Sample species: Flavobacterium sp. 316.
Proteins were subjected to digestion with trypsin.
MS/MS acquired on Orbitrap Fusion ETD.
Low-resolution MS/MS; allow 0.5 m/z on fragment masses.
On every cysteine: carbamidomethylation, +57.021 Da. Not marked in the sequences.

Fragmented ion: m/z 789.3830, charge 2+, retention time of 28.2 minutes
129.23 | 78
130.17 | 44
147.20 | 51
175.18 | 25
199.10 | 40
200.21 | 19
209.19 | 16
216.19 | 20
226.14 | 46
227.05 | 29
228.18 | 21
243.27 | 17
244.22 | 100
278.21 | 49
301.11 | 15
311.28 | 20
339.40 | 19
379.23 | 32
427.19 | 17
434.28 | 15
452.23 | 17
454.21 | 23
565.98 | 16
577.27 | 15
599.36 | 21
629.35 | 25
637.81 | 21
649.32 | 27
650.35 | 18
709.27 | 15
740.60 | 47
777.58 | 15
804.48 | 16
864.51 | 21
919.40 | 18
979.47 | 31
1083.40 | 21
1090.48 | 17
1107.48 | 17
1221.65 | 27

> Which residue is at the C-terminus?
Lysine (K)

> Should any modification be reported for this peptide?
No, none.

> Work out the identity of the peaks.
129.23 y1-H2O, 147.20 y1, 216.19 a2, 226.14 b2-H2O, 244.22 b2, 278.21 y2, 379.23 y3, 454.21 b4-NH3, 599.36 b5, 649.32 y6, 777.58 y7, 864.51 y8, 979.47 y9, 1090.48 y10-NH3, 1107.48 y10, 1221.65 y11

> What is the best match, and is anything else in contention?
1) ENINQDSKGNVTMK [0.99]

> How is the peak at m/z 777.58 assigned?
m/z 777.58 is due to y7, that is, the last 7 residues (KGNVTMK), charge 1+.

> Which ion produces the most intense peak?
Ion b2 is the peak at m/z 244.22: the first 2 residues (EN), charge 1+.

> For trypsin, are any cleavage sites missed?
Total missed: 1 (after K8).